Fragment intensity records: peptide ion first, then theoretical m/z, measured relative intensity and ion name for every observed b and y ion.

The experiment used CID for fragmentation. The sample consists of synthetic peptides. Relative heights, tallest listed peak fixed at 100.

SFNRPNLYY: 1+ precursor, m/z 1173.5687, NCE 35
505.252 68 b4+
602.305 2 b5+
669.324 23 y5+
716.347 23 b6+
825.425 14 y6+
829.432 21 b7+
939.468 14 y7+
992.495 100 b8+
1086.537 4 y8+

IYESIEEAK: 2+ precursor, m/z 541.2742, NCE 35
218.150 2 y2+
277.155 34 b2+
347.193 3 y3+
403.201 1 y7++
406.197 11 b3+
476.235 13 y4+
484.732 7 y8++
493.229 26 b4+
589.319 7 y5+
606.313 3 b5+
676.351 30 y6+
735.356 2 b6+
805.394 100 y7+
864.399 2 b7+
935.436 4 b8+
968.457 11 y8+

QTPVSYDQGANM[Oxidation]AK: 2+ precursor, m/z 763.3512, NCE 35
365.185 1 y3+
426.235 1 b4+
479.228 5 y4+
513.267 1 b5+
550.265 4 y5+
607.287 16 y6+
648.798 100 y12++
676.330 3 b6+
699.322 9 y13++
735.345 14 y7+
791.357 5 b7+
850.372 37 y8+
919.416 1 b8+
1013.436 15 y9+
1100.468 25 y10+
1296.589 14 y12+

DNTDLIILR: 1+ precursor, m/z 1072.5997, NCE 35
401.287 1 y3+
446.152 2 b4+
514.371 5 y4+
559.236 5 b5+
627.455 86 y5+
672.320 6 b6+
742.482 3 y6+
785.404 3 b7+
843.530 3 y7+
957.573 100 y8+

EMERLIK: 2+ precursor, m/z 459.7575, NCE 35
147.113 34 y1+
260.197 10 y2+
261.090 4 b2+
265.195 8 y4++
329.716 5 y5++
373.281 20 y3+
386.705 2 b6++
390.133 3 b3+
395.236 54 y6++
529.382 29 y4+
546.234 6 b4+
658.425 27 y5+
659.318 28 b5+
772.402 100 b6+
789.465 3 y6+

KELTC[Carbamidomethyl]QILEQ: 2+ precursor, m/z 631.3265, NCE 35
258.145 26 b2+
276.119 17 y2+
371.229 12 b3+
389.203 23 y3+
472.277 13 b4+
493.771 3 b8++
502.287 13 y4+
558.292 24 b9++
760.366 14 b6+
790.376 12 y6+
873.450 67 b7+
891.424 14 y7+
986.534 100 b8+
1004.508 5 y8+
1115.577 99 b9+

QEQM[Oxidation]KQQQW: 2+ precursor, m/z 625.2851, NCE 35
205.097 25 y1+
258.108 6 b2+
333.156 31 y2+
386.167 12 b3+
395.182 12 b6++
459.211 19 b7++
461.214 12 y3+
496.735 38 y7++
523.240 100 b8++
533.202 12 b4+
589.273 12 y4+
717.368 25 y5+
789.356 6 b6+
864.403 19 y6+
917.415 31 b7+
992.462 12 y7+

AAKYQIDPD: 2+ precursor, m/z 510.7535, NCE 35
231.098 82 y2+
271.176 5 b3+
346.124 41 y3+
395.708 3 b7++
434.240 3 b4+
439.716 1 y7++
444.235 6 b8++
459.209 8 y4+
475.235 3 y8++
562.298 13 b5+
587.267 3 y5+
675.382 47 b6+
750.330 15 y6+
790.409 100 b7+
878.425 9 y7+